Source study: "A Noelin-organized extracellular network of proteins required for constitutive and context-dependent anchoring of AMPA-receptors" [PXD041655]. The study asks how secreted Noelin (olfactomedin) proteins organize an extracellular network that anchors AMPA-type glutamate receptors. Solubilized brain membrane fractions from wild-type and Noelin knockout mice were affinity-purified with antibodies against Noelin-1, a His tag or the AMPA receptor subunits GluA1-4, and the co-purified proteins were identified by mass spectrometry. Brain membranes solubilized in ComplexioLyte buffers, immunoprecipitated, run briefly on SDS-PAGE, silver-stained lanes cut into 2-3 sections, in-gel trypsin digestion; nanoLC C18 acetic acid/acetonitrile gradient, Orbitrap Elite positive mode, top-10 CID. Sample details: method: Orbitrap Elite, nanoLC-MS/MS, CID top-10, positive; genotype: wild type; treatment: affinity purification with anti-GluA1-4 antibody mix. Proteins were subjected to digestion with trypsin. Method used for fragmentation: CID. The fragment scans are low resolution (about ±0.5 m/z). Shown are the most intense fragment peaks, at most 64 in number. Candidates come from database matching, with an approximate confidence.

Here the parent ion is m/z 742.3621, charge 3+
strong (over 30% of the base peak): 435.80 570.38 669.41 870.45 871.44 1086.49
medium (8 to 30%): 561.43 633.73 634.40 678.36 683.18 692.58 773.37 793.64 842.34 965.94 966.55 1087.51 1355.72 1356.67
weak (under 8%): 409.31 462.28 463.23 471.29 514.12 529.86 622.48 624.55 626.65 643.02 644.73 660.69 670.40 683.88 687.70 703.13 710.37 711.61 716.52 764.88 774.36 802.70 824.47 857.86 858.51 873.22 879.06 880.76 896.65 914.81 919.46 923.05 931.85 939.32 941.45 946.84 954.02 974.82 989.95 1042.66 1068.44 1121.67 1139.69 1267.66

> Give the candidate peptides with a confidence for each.
YLSEEGYPFPTAPPVDPFAK
Match probability: 0.99

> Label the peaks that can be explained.
870.45: y8 | 669.41: b12-H2O++ | 435.80: y8++ | 1086.49: b9 | 871.44: y8 isotope | 570.38: y11++ | 965.94: y18-H2O++ | 692.58: y13++ | 793.64: y15-H2O++ | 678.36: b12++ | 561.43: y11-H2O++ | 633.73: b11-H2O++ | 842.34: b7 | 773.37: y7 | 1355.72: b12 | 1087.51: b9 isotope | 774.36: y7 isotope | 462.28: y4 | 939.32: b8 | 1068.44: b9-H2O | 941.45: y9 | 1042.66: y10 | 1139.69: y11 | 471.29: y9++

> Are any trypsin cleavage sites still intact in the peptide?
Zero missed sites.

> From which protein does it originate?
DOMON domain-containing protein FRRS1L (Frrs1l, B1AXV0, Mus musculus), residues 75 to 94; number of other genes with the same peptide: 1.

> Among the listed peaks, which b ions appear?
b7, b8, b9 and b12.

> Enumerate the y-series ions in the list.
y4, y7, y8, y9, y10, y11 and y13.